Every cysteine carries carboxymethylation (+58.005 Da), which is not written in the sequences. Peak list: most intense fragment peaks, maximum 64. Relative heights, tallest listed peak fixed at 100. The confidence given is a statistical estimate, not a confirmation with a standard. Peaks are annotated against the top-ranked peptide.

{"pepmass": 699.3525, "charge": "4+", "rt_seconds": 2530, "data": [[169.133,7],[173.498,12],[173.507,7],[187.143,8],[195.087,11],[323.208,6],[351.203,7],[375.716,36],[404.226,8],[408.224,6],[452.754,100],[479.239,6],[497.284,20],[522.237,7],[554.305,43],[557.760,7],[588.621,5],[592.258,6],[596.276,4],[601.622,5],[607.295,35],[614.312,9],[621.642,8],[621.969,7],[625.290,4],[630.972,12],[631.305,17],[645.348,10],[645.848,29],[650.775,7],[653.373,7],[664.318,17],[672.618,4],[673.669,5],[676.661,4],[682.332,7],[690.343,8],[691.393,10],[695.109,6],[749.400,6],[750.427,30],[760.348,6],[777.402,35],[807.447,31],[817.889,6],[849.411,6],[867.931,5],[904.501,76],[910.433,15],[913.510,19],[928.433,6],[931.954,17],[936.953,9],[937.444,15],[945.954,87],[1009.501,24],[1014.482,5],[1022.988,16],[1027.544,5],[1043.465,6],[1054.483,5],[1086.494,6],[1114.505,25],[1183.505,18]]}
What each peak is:
  497.284 y5
  554.305 y6
  653.373 y7
  750.427 y8
  375.716 y8^2
  807.447 y9
  404.226 y9^2
  904.501 y10
  452.754 y10^2
  867.931 y19^2
  1009.501 y22^2
  195.087 b2
  479.239 b5
  607.295 b6
  664.318 b7
  777.402 b8
  817.889 b17^2
  910.433 b19^2
  945.954 b20^2
  630.972 b20^3
  1022.988 b22^2
  682.332 b22^3
  936.953 b20-H2O^2
  937.444 b20-NH3^2
  1014.482 b22-NH3^2
  351.203 PGPV internal
  408.224 PGPVG internal
  631.305 b20^3 13C
Assignment: GHNGLQGLP(+15.99)GLAGHHGDQGAPGPVGPAGPR
Probability correct: 35%

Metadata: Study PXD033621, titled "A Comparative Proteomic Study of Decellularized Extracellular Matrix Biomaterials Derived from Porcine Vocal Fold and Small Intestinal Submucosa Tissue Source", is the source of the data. Sample from Sus scrofa. Sample conditions: material: vocal fold; treatment: decellularized. Proteins were subjected to digestion with trypsin. Recorded on Orbitrap Fusion.